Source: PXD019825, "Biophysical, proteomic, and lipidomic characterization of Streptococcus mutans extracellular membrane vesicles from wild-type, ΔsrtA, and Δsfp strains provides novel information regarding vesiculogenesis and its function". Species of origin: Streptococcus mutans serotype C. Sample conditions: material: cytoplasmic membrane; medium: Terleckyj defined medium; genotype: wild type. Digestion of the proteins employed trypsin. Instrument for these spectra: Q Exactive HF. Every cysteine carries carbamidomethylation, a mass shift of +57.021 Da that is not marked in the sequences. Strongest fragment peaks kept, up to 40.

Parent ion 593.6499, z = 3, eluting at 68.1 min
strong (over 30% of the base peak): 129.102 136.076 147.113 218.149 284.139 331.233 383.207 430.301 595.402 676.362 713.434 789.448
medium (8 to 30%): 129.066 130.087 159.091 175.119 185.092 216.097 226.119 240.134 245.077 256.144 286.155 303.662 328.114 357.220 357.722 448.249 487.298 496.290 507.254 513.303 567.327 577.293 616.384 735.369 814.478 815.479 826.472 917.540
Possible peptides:
1. TNKYIDETTPWVLAK [0.99]
Mods: none
Chemical formula: C82H127N19O25
Intensity explained: 55%
Backbone bonds with an ion: 10 of 14
Protein match: Methionine--tRNA ligase (metG, A0AAX1K2M5)
Residues: 433-447
Organism: Streptococcus mutans
Residues the ladder does not order: T1-N2, K3-Y4, I5-D6, E7-T8
Fragment matches: 147.113 [y1], 218.149 [y2], 331.233 [y3], 430.301 [y4], 616.384 [y5], 713.434 [y6], 357.220 [y6^2+], 814.478 [y7], 216.097 [b2], 507.254 [b4], 735.369 [b6], 129.102 [y1-H2O], 130.087 [y1-NH3], 383.207 [PWV internal], 496.290 [PWVL internal], 567.327 [PWVLA internal], 136.076 [immonium Y], 159.091 [immonium W]